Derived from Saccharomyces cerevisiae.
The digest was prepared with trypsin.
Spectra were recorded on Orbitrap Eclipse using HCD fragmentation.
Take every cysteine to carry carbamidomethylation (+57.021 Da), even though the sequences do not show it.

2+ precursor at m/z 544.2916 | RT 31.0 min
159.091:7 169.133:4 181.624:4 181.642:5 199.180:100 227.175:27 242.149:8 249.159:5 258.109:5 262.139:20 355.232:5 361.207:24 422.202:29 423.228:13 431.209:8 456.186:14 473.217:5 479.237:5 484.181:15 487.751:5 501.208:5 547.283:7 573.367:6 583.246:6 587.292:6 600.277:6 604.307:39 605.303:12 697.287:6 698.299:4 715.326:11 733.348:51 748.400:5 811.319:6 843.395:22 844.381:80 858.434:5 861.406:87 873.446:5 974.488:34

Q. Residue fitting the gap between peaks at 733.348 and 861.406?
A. The observed gap, 128.058, agrees with the residue mass of glutamine (Q), 128.059.

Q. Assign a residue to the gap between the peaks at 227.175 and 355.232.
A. For a gap of 128.057, the match is glutamine (Q), with residue mass 128.059.

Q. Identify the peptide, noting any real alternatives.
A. LLQEGWVDK (confidence 99%)

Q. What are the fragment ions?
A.
ion	m/z
y2	262.139
y3	361.207
y4	547.283
y5	604.307
y6	733.348
y7	861.406
y7++	431.209
y8	974.488
y8++	487.751
b2	227.175
b3	355.232
y7-H2O	843.395
y7-NH3	844.381
y7-H2O++	422.202
y8-NH3++	479.237
a2	199.180
internal LQ	242.149
internal QE	258.109
internal QEGW	501.208
W immonium	159.091

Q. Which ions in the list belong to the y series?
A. y2, y3, y4, y5, y6, y7 and y8.